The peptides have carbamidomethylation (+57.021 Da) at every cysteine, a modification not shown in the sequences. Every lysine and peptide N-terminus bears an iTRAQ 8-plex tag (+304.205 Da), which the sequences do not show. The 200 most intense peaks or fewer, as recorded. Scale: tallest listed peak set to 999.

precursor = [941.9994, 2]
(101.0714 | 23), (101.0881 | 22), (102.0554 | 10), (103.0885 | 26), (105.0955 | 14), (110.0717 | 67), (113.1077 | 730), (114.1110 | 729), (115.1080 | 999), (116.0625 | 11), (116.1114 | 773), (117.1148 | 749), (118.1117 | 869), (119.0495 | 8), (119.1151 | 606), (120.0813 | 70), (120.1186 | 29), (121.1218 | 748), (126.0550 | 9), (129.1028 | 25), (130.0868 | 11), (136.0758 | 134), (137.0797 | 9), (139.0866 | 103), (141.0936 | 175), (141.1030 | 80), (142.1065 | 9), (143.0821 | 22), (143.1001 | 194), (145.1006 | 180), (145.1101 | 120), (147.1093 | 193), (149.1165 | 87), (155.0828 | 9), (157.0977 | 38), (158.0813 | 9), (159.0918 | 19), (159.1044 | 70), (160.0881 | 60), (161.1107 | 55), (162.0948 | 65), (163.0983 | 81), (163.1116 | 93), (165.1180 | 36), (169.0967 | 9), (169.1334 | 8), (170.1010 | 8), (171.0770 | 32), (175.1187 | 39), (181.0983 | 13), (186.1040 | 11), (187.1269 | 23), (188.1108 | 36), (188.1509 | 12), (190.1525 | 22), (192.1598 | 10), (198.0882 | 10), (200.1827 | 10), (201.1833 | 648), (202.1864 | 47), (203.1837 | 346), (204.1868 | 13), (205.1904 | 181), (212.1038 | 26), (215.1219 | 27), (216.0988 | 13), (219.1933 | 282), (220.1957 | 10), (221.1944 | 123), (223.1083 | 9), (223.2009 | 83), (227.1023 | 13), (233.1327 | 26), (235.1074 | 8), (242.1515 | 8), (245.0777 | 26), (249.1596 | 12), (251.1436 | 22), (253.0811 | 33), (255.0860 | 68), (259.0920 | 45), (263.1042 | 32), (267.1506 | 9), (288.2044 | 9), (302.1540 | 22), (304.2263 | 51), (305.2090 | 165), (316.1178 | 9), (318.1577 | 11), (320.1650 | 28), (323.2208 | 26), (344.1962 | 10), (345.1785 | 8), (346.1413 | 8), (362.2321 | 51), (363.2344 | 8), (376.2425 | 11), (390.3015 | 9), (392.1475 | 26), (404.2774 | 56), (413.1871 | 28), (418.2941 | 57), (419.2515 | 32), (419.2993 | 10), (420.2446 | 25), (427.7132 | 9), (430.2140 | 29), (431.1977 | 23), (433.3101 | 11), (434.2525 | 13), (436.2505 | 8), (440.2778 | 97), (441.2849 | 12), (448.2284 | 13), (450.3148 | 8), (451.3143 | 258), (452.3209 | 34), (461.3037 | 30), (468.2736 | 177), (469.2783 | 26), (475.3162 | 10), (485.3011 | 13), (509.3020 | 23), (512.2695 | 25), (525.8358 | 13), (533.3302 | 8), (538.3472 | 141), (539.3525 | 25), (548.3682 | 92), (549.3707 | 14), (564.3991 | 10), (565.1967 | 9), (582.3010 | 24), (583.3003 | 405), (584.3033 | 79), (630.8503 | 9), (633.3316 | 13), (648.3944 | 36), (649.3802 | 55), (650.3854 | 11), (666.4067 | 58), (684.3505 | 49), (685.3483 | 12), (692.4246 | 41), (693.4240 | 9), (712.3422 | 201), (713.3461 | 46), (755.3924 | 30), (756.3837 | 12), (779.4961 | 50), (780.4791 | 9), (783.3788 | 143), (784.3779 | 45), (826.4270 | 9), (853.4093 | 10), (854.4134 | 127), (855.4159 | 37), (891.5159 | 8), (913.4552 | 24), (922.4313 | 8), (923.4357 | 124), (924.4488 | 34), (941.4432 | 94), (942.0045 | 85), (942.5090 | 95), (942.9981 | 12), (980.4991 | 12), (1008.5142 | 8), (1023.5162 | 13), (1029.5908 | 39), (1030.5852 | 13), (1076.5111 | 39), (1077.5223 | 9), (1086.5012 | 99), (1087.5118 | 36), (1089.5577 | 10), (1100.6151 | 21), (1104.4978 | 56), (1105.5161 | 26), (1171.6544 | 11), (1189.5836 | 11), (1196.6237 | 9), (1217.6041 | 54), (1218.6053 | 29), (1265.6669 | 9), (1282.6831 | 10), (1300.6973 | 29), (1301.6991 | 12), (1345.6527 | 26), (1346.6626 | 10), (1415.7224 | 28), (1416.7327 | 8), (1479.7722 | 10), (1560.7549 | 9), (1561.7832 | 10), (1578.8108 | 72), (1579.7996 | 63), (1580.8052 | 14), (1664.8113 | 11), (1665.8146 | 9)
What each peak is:
451.3143  y1
538.3472  y2
666.4067  y3
779.4961  y4
1029.5908  y6
1100.6151  y7
1171.6544  y8
1300.6973  y9
1415.7224  y10
468.2736  b1
583.3003  b2
712.3422  b3
783.3788  b4
854.4134  b5
1104.4978  b7
1217.6041  b8
1345.6527  b9
648.3944  y3-H2O
649.3802  y3-NH3
1282.6831  y9-H2O
923.4357  b6-H2O
1086.5012  b7-H2O
440.2778  a1
684.3505  a3
1076.5111  a7
942.0045  precursor²⁺
101.0714  imm. Q
102.0554  imm. E
136.0758  imm. Y
305.2090  cleaved tag
113.1077  reporter ion
114.1110  reporter ion
115.1080  reporter ion
116.1114  reporter ion
117.1148  reporter ion
118.1117  reporter ion
119.1151  reporter ion
120.1186  reporter ion
121.1218  reporter ion
137.0797  imm. Y isotope
441.2849  a1 isotope
452.3209  y1 isotope
469.2783  b1 isotope
539.3525  y2 isotope
584.3033  b2 isotope
650.3854  y3-NH3 isotope
685.3483  a3 isotope
713.3461  b3 isotope
784.3779  b4 isotope
855.4159  b5 isotope
942.5090  precursor²⁺ isotope
1030.5852  y6 isotope
1077.5223  a7 isotope
1087.5118  b7-H2O isotope
1218.6053  b8 isotope
1301.6991  y9 isotope
1346.6626  b9 isotope
1416.7327  y10 isotope
Call: YDEAASYIQSK
Confidence in the match: very high
Chemical formula: C70[13C]14H131N19[15N]2O27
Monoisotopic mass: 1881.9934 Da
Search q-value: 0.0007
From protein: Guanine nucleotide-binding protein G(i) subunit alpha-2 (GNAI2, P04899)
Measured neutral mass: 1881.984 Da

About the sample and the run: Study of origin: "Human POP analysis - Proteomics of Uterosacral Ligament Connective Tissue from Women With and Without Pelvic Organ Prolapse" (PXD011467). Sample organism: Homo sapiens. The sample: material: uterosacral ligament connective tissue. The proteins had been digested by trypsin. Data acquired on Q Exactive.